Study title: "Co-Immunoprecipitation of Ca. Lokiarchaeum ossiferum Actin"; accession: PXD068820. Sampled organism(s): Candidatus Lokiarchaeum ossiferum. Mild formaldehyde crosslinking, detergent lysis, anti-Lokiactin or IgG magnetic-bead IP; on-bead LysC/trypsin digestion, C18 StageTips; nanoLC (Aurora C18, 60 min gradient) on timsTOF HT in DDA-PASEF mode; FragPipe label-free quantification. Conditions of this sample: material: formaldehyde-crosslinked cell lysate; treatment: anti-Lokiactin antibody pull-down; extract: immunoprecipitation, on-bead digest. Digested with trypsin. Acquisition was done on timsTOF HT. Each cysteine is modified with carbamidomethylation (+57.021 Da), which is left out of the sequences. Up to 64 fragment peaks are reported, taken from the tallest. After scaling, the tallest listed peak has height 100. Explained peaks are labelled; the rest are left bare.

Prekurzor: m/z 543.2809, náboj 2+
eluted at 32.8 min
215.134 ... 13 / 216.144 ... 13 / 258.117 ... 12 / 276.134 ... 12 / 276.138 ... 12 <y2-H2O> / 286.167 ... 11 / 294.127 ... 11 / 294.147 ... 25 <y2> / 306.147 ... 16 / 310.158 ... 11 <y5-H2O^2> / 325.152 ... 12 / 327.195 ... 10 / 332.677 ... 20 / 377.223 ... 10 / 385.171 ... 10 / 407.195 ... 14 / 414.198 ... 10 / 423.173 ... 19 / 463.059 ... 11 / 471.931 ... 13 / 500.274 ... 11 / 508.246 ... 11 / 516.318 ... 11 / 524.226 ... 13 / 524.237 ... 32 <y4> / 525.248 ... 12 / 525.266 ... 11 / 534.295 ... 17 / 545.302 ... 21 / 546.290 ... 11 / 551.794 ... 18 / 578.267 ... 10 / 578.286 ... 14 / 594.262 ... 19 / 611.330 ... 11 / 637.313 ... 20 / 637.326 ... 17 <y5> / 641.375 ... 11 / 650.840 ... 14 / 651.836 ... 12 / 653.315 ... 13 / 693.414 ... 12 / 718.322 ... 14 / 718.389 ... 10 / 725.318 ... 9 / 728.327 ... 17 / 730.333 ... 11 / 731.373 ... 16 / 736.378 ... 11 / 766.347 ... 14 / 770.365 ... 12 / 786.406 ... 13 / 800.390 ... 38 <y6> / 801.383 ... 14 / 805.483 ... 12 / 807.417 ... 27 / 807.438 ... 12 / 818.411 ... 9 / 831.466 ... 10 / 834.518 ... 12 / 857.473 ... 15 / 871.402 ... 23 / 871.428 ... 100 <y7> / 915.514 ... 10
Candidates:
1) TLAYLTEM[Oxidation]K	99%
Mods: oxidation on M8
Calculated monoisotopic mass: 1084.5474 Da
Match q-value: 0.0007
Organism: Candidatus Lokiarchaeum
Observed mass: 1084.547 Da
Residues the ladder does not order: T1-L2, T6-E7, M8-K9